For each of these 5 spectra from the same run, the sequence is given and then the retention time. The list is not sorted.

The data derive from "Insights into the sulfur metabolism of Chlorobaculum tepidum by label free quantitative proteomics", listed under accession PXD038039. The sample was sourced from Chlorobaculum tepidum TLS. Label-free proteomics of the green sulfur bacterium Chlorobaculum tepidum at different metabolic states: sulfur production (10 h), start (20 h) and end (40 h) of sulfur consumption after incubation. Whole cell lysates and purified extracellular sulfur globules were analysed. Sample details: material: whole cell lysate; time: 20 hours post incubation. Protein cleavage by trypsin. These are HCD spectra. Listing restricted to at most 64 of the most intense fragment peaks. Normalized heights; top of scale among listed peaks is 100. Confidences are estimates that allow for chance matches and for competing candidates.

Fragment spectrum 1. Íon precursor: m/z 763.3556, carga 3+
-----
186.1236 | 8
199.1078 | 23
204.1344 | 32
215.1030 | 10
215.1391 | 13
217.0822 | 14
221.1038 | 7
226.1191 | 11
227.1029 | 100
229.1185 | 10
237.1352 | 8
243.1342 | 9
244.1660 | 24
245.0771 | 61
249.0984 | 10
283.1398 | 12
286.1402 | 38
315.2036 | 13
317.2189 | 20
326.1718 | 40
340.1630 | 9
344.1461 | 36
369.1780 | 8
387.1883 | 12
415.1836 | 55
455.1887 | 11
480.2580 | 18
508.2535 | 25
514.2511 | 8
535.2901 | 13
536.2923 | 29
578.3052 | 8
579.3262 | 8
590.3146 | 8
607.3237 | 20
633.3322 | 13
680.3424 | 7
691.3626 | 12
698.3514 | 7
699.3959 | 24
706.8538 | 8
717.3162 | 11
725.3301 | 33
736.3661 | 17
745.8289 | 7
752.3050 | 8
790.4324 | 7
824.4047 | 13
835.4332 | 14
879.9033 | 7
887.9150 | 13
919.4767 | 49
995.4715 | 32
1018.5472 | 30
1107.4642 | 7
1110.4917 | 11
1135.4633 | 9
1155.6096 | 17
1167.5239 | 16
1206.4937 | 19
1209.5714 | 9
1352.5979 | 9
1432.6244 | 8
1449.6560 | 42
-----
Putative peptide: AVDEVPEVPANGN(+0.98)GNGSGNGHAPK
Assignment confidence: 95%
Ion assignments: 244.1660 (y2); 315.2036 (y3); 680.3424 (y7); 824.4047 (y9); 995.4715 (y11); 1110.4917 (y12); 1167.5239 (y13); 1352.5979 (y15); 1449.6560 (y16); 725.3301 (y16^2); 887.9150 (y19^2); 286.1402 (b3); 415.1836 (b4); 514.2511 (b5); 1432.6244 (y16-17); 387.1883 (a4); 283.1398 (internal PAN); 326.1718 (internal EVP); 340.1630 (internal PANG); 344.1461 (internal VDE); 455.1887 (internal PANGN(+0.98))
Recorded at 66.5 min

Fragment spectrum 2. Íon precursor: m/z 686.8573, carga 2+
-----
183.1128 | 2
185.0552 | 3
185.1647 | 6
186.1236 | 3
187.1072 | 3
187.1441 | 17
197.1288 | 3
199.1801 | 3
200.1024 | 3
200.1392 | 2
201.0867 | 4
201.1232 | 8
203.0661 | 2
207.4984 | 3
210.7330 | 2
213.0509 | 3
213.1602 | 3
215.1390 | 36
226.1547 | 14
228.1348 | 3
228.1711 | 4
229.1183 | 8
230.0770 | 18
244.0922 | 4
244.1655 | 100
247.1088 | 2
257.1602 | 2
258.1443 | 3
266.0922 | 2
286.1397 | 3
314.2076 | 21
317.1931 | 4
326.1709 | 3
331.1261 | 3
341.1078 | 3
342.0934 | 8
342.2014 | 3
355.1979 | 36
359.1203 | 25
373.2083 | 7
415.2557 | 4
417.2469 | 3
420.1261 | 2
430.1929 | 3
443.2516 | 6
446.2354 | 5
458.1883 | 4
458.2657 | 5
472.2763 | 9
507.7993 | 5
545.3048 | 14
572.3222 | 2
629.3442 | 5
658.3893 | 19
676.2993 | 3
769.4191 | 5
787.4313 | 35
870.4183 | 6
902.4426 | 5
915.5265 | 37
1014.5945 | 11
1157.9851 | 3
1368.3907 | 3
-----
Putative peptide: DNEVKEIVEAAR
Assignment confidence: 99%
Ion assignments: 317.1931 (y3); 446.2354 (y4); 545.3048 (y5); 658.3893 (y6); 787.4313 (y7); 915.5265 (y8); 458.2657 (y8^2); 1014.5945 (y9); 507.7993 (y9^2); 572.3222 (y10^2); 629.3442 (y11^2); 230.0770 (b2); 359.1203 (b3); 458.1883 (b4); 769.4191 (y7-18); 213.0509 (b2-17); 341.1078 (b3-18); 342.0934 (b3-17); 331.1261 (a3); 430.1929 (a4); 342.2014 (internal EIV)
Recorded at 128.0 min

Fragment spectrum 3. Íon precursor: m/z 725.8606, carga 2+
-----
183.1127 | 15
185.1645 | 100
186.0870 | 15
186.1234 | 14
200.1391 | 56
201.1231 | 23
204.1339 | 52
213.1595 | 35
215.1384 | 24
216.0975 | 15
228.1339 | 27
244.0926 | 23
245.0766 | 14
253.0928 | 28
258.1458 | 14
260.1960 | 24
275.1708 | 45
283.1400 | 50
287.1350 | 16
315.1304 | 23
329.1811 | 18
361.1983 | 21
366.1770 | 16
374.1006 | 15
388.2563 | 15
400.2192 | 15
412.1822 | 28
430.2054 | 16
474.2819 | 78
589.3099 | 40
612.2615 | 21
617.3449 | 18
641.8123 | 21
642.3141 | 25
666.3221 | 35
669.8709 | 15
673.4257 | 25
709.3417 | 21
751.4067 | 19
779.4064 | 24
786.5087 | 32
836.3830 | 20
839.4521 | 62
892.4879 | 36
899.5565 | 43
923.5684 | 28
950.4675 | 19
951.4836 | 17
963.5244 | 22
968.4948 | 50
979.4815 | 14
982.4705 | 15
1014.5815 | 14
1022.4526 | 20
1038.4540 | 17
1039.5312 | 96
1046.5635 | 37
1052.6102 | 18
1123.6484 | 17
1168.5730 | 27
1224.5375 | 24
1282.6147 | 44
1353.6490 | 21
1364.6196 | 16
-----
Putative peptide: PANEAELHDLWR
Assignment confidence: 99%
Ion assignments: 361.1983 (y2); 474.2819 (y3); 589.3099 (y4); 839.4521 (y6); 968.4948 (y7); 1039.5312 (y8); 1168.5730 (y9); 1282.6147 (y10); 641.8123 (y10^2); 1353.6490 (y11); 283.1400 (b3); 412.1822 (b4); 612.2615 (b6); 709.3417 (y5-17); 315.1304 (internal ANE); 366.1770 (internal LHD); 642.3141 (y10^2+i)
Recorded at 138.3 min

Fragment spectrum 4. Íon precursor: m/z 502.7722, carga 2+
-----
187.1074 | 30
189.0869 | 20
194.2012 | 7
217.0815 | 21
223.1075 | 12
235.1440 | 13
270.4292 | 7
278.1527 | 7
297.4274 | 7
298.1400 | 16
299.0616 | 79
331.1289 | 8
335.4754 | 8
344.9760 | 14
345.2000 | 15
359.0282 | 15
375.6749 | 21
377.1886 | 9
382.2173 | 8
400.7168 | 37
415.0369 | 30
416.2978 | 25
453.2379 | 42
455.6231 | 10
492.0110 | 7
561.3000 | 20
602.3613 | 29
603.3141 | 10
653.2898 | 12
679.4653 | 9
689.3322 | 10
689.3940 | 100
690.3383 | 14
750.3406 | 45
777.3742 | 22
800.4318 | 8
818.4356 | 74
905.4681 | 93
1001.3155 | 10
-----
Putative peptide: VSESGEIRK
Assignment confidence: 99%
Ion assignments: 416.2978 (y3); 602.3613 (y5); 689.3940 (y6); 345.2000 (y6^2); 818.4356 (y7); 905.4681 (y8); 453.2379 (y8^2); 187.1074 (b2); 800.4318 (y7-18); 400.7168 (y7-18^2); 298.1400 (b3-18); 189.0869 (internal SE-28); 217.0815 (internal SE)
Recorded at 65.6 min

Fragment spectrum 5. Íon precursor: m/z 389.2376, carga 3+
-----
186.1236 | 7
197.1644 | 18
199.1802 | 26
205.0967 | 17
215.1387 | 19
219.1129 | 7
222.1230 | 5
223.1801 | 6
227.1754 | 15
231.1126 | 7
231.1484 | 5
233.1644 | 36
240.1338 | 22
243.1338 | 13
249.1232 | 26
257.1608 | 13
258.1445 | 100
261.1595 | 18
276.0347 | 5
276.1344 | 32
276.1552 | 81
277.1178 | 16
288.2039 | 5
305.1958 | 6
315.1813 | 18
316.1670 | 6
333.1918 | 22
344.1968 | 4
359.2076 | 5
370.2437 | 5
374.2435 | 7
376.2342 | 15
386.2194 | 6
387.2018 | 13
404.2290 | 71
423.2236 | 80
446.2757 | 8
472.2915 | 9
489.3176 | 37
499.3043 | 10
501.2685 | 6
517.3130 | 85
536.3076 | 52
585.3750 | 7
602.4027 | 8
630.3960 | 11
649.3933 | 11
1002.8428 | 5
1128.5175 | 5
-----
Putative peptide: KGFALLLFEK
Assignment confidence: 99%
Ion assignments: 276.1552 (y2); 423.2236 (y3); 536.3076 (y4); 649.3933 (y5); 186.1236 (b2); 333.1918 (b3); 404.2290 (b4); 517.3130 (b5); 630.3960 (b6); 258.1445 (y2-18); 315.1813 (b3-18); 316.1670 (b3-17); 386.2194 (b4-18); 387.2018 (b4-17); 499.3043 (b5-18); 305.1958 (a3); 376.2342 (a4); 489.3176 (a5); 602.4027 (a6); 199.1802 (internal LL-28); 205.0967 (internal GF); 219.1129 (internal FA); 227.1754 (internal LL); 233.1644 (internal LF-28); 249.1232 (internal FE-28); 261.1595 (internal LF); 276.1344 (internal GFA); 277.1178 (internal FE); 374.2435 (internal LLF)
Recorded at 160.1 min